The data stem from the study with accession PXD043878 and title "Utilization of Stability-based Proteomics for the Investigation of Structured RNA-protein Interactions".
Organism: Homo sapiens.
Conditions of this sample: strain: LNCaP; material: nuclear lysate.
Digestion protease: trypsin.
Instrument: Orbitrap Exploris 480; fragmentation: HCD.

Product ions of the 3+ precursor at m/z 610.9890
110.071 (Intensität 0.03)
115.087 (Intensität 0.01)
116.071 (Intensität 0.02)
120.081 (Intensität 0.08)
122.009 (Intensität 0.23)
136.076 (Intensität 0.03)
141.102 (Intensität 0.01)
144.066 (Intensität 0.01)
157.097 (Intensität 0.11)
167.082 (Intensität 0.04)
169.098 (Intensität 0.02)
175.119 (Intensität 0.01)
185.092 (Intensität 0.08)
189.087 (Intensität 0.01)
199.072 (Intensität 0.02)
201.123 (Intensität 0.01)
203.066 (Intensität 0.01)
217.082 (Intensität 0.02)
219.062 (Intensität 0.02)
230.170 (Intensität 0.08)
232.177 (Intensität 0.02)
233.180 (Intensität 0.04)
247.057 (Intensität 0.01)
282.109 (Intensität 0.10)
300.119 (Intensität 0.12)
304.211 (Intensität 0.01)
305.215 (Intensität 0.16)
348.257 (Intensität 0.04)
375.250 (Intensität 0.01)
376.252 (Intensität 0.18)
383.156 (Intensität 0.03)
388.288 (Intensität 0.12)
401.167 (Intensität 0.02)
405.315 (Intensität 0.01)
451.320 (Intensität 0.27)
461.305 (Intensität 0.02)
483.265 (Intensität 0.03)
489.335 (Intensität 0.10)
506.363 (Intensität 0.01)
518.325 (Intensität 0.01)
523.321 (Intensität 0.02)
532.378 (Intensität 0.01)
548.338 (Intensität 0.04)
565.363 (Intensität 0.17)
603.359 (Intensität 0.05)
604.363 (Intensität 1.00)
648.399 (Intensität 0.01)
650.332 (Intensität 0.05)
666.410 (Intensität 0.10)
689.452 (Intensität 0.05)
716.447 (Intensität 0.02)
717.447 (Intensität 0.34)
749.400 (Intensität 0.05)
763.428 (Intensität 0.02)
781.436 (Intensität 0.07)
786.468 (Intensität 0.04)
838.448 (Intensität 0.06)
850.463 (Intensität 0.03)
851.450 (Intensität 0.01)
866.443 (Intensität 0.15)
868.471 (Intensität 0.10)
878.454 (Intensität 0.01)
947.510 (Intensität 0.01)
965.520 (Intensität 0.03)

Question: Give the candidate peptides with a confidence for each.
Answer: [+304.2071]-ALDLC[+45.9877]PSDTNK[+304.2071]
Confidence in the match: 99%
Next best: none close

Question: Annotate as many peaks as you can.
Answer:
| m/z | ion |
|---|---|
| 157.097 | internal-PS-28 |
| 167.082 | internal-PS-18 |
| 185.092 | internal-PS |
| 189.087 | internal-DT-28 |
| 199.072 | internal-DT-18 |
| 203.066 | internal-SD |
| 217.082 | internal-DT |
| 219.062 | internal-C[+45.9877]P-28 |
| 247.057 | internal-C[+45.9877]P |
| 282.109 | internal-PSD-18 |
| 300.119 | internal-PSD |
| 305.215 | whole tag |
| 348.257 | a1 |
| 376.252 | b1 |
| 401.167 | internal-PSDT |
| 451.320 | y1 |
| 483.265 | y6^2 |
| 489.335 | b2 |
| 548.338 | y2-17 |
| 565.363 | y2 |
| 604.363 | b3 |
| 648.399 | y3-18 |
| 666.410 | y3 |
| 689.452 | a4 |
| 717.447 | b4 |
| 763.428 | y4-18 |
| 781.436 | y4 |
| 838.448 | a5 |
| 850.463 | y5-18 |
| 851.450 | y5-17 |
| 866.443 | b5 |
| 868.471 | y5 |
| 947.510 | y6-18 |
| 965.520 | y6 |

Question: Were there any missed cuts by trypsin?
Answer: None present.

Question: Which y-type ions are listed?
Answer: y1, y2, y3, y4, y5 and y6.

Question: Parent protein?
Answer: Pre-mRNA-processing factor 19 (PRPF19, Q9UMS4), residues 226 to 236.